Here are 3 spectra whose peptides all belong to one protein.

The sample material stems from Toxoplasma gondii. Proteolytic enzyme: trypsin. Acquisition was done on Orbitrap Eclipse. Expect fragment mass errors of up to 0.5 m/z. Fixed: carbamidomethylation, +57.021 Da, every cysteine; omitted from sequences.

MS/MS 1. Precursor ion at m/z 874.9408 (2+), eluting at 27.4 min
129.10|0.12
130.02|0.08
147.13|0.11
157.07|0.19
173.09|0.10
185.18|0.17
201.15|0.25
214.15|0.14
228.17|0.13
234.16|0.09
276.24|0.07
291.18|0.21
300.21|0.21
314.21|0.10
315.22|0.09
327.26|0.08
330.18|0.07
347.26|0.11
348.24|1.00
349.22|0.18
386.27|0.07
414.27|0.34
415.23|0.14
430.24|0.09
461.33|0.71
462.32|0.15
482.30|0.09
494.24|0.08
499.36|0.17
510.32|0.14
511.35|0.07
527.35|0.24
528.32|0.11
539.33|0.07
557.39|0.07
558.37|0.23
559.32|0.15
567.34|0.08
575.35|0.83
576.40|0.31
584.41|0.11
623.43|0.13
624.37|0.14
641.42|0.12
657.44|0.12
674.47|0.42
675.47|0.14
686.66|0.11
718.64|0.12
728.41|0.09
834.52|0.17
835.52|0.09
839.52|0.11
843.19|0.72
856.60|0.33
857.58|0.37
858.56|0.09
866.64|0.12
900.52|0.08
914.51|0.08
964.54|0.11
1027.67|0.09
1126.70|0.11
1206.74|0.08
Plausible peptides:
- ALETQNKELVEM[+15.9949]AEK, probability 0.99
Annotation:
129.10|0.12 <y1-H2O>
130.02|0.08 <n/a>
147.13|0.11 <y1>
157.07|0.19 <a2>
173.09|0.10 <n/a>
185.18|0.17 <b2>
201.15|0.25 <n/a>
214.15|0.14 <n/a>
228.17|0.13 <n/a>
234.16|0.09 <n/a>
276.24|0.07 <y2>
291.18|0.21 <n/a>
300.21|0.21 <n/a>
314.21|0.10 <b3>
315.22|0.09 <n/a>
327.26|0.08 <n/a>
330.18|0.07 <y3-NH3>
347.26|0.11 <y3>
348.24|1.00 <n/a>
349.22|0.18 <n/a>
386.27|0.07 <n/a>
414.27|0.34 <n/a>
415.23|0.14 <n/a>
430.24|0.09 <n/a>
461.33|0.71 <n/a>
462.32|0.15 <n/a>
482.30|0.09 <n/a>
494.24|0.08 <y4>
499.36|0.17 <n/a>
510.32|0.14 <n/a>
511.35|0.07 <n/a>
527.35|0.24 <n/a>
528.32|0.11 <n/a>
539.33|0.07 <n/a>
557.39|0.07 <n/a>
558.37|0.23 <n/a>
559.32|0.15 <n/a>
567.34|0.08 <n/a>
575.35|0.83 <n/a>
576.40|0.31 <n/a>
584.41|0.11 <n/a>
623.43|0.13 <y5>
624.37|0.14 <n/a>
641.42|0.12 <n/a>
657.44|0.12 <b6>
674.47|0.42 <n/a>
675.47|0.14 <n/a>
686.66|0.11 <n/a>
718.64|0.12 <y12²⁺>
728.41|0.09 <n/a>
834.52|0.17 <n/a>
835.52|0.09 <n/a>
839.52|0.11 <y14²⁺>
843.19|0.72 <n/a>
856.60|0.33 <n/a>
857.58|0.37 <n/a>
858.56|0.09 <n/a>
866.64|0.12 <n/a>
900.52|0.08 <n/a>
914.51|0.08 <b8>
964.54|0.11 <y8>
1027.67|0.09 <b9>
1126.70|0.11 <b10>
1206.74|0.08 <y10>

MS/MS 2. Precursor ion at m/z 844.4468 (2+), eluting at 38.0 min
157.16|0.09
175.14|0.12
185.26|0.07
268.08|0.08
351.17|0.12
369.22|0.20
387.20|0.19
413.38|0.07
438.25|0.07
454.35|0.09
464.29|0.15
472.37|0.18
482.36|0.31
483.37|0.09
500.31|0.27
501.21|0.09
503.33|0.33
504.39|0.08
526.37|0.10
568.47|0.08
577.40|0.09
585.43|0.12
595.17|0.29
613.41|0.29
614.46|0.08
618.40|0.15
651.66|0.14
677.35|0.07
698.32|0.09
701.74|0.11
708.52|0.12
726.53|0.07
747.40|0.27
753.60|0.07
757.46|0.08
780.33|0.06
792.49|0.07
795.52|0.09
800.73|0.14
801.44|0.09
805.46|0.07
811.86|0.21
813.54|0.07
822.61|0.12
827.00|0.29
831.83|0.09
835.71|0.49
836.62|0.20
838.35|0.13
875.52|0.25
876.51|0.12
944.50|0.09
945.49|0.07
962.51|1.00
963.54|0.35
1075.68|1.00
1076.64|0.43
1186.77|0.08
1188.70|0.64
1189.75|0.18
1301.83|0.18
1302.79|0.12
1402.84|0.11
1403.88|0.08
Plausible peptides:
- SPTTLLLSKEDAQER, probability 0.99
Annotation:
157.16|0.09 <a2 or y1-H2O>
175.14|0.12 <y1>
185.26|0.07 <b2>
268.08|0.08 <n/a>
351.17|0.12 <n/a>
369.22|0.20 <b4-H2O>
387.20|0.19 <b4>
413.38|0.07 <n/a>
438.25|0.07 <y7²⁺>
454.35|0.09 <n/a>
464.29|0.15 <n/a>
472.37|0.18 <a5>
482.36|0.31 <b5-H2O>
483.37|0.09 <b5-H2O 13C>
500.31|0.27 <b5>
501.21|0.09 <b5 13C>
503.33|0.33 <y4>
504.39|0.08 <y4 13C>
526.37|0.10 <n/a>
568.47|0.08 <n/a>
577.40|0.09 <n/a>
585.43|0.12 <a6>
595.17|0.29 <y10²⁺>
613.41|0.29 <b6>
614.46|0.08 <b6 13C>
618.40|0.15 <y5>
651.66|0.14 <y11²⁺>
677.35|0.07 <n/a>
698.32|0.09 <n/a>
701.74|0.11 <n/a>
708.52|0.12 <b7-H2O>
726.53|0.07 <b7>
747.40|0.27 <y6>
753.60|0.07 <n/a>
757.46|0.08 <b14²⁺>
780.33|0.06 <n/a>
792.49|0.07 <n/a>
795.52|0.09 <b8-H2O>
800.73|0.14 <n/a>
801.44|0.09 <n/a>
805.46|0.07 <n/a>
811.86|0.21 <n/a>
813.54|0.07 <b8>
822.61|0.12 <n/a>
827.00|0.29 <n/a>
831.83|0.09 <n/a>
835.71|0.49 <parent-H2O²⁺>
836.62|0.20 <n/a>
838.35|0.13 <n/a>
875.52|0.25 <y7>
876.51|0.12 <y7 13C>
944.50|0.09 <y8-H2O>
945.49|0.07 <n/a>
962.51|1.00 <y8>
963.54|0.35 <y8 13C>
1075.68|1.00 <y9>
1076.64|0.43 <y9 13C>
1186.77|0.08 <n/a>
1188.70|0.64 <y10>
1189.75|0.18 <y10 13C>
1301.83|0.18 <y11>
1302.79|0.12 <y11 13C>
1402.84|0.11 <y12>
1403.88|0.08 <y12 13C>

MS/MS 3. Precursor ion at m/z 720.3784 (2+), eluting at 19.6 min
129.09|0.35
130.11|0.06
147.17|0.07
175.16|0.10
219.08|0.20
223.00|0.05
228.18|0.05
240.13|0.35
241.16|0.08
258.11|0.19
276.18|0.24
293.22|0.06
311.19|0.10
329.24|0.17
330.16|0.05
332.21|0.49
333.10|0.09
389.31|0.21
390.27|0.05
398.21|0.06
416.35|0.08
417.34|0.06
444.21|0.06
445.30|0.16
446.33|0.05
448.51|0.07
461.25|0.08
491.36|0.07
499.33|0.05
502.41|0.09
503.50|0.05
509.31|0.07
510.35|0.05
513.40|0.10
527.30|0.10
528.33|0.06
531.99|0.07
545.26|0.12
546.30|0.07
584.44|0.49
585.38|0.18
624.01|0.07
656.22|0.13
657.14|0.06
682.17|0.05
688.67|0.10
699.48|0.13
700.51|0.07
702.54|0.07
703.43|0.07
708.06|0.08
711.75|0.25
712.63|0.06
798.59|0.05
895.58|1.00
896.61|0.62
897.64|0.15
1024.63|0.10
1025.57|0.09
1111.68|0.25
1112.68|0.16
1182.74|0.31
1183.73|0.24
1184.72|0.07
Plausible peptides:
- EKASEPVDAPIQR, probability 0.99
Annotation:
129.09|0.35 <n/a>
130.11|0.06 <n/a>
147.17|0.07 <n/a>
175.16|0.10 <y1>
219.08|0.20 <n/a>
223.00|0.05 <n/a>
228.18|0.05 <n/a>
240.13|0.35 <b2-H2O>
241.16|0.08 <n/a>
258.11|0.19 <b2>
276.18|0.24 <n/a>
293.22|0.06 <n/a>
311.19|0.10 <b3-H2O>
329.24|0.17 <b3>
330.16|0.05 <n/a>
332.21|0.49 <n/a>
333.10|0.09 <n/a>
389.31|0.21 <n/a>
390.27|0.05 <n/a>
398.21|0.06 <b4-H2O>
416.35|0.08 <y3 or b4>
417.34|0.06 <n/a>
444.21|0.06 <n/a>
445.30|0.16 <n/a>
446.33|0.05 <n/a>
448.51|0.07 <y8²⁺>
461.25|0.08 <n/a>
491.36|0.07 <n/a>
499.33|0.05 <n/a>
502.41|0.09 <n/a>
503.50|0.05 <n/a>
509.31|0.07 <n/a>
510.35|0.05 <n/a>
513.40|0.10 <y4>
527.30|0.10 <b5-H2O>
528.33|0.06 <n/a>
531.99|0.07 <n/a>
545.26|0.12 <b5>
546.30|0.07 <n/a>
584.44|0.49 <y5>
585.38|0.18 <y5 13C>
624.01|0.07 <n/a>
656.22|0.13 <y12²⁺>
657.14|0.06 <n/a>
682.17|0.05 <n/a>
688.67|0.10 <n/a>
699.48|0.13 <y6>
700.51|0.07 <y6 13C>
702.54|0.07 <n/a>
703.43|0.07 <n/a>
708.06|0.08 <n/a>
711.75|0.25 <parent-H2O²⁺>
712.63|0.06 <n/a>
798.59|0.05 <y7>
895.58|1.00 <y8>
896.61|0.62 <y8 13C>
897.64|0.15 <n/a>
1024.63|0.10 <y9>
1025.57|0.09 <n/a>
1111.68|0.25 <y10>
1112.68|0.16 <y10 13C>
1182.74|0.31 <y11>
1183.73|0.24 <y11 13C>
1184.72|0.07 <n/a>

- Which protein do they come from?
  Uncharacterized protein (TGME49_244470, S8GFE9).